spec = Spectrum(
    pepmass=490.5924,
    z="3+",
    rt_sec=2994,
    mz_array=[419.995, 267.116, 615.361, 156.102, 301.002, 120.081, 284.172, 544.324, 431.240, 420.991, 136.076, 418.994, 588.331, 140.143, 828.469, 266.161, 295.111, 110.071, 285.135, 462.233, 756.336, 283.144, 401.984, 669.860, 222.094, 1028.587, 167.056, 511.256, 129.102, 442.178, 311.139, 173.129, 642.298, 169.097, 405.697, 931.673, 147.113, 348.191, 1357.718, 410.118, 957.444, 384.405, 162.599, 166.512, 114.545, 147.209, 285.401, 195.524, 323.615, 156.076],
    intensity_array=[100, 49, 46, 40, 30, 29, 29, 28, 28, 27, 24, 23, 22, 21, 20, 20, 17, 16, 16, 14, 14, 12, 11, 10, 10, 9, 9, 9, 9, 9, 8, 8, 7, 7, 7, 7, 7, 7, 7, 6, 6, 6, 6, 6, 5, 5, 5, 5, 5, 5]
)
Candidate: MYFK(+72.02)NVAIFHK
Estimated confidence: good, 90%
Mods: lactylation on K4; Calculated mass: 1468.7537 Da; Mass error: +1.1 ppm; Bond coverage: 10 of 10; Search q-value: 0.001; Neutral mass: 1468.755 Da
Marked peaks: 110.071 [imm H] | 120.081 [imm F] | 129.102 [y1-18] | 136.076 [imm Y] | 147.113 [y1] | 266.161 [y2-18] | 267.116 [a2] | 283.144 [internal YF-28] | 284.172 [y2] | 285.135 [internal FH] | 295.111 [b2] | 311.139 [internal YF] | 348.191 [internal FK(+72.02)] | 431.240 [y3] | 442.178 [b3] | 462.233 [internal FK(+72.02)N] | 511.256 [internal YFK(+72.02)] | 544.324 [y4] | 588.331 [y9(2+)] | 615.361 [y5] | 642.298 [b4] | 669.860 [y10(2+)] | 756.336 [b5] | 828.469 [y7] | 1028.587 [y8]

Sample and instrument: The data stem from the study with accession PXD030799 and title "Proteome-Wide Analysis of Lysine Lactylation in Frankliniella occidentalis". Taxonomy: Frankliniella sp. BIOUG14947-G11. Sample details: material: whole insect; extract: anti-lactyllysine immunoaffinity enrichment. The peptides result from digestion with trypsin. Note that the data were acquired on Q Exactive HF with HCD fragmentation.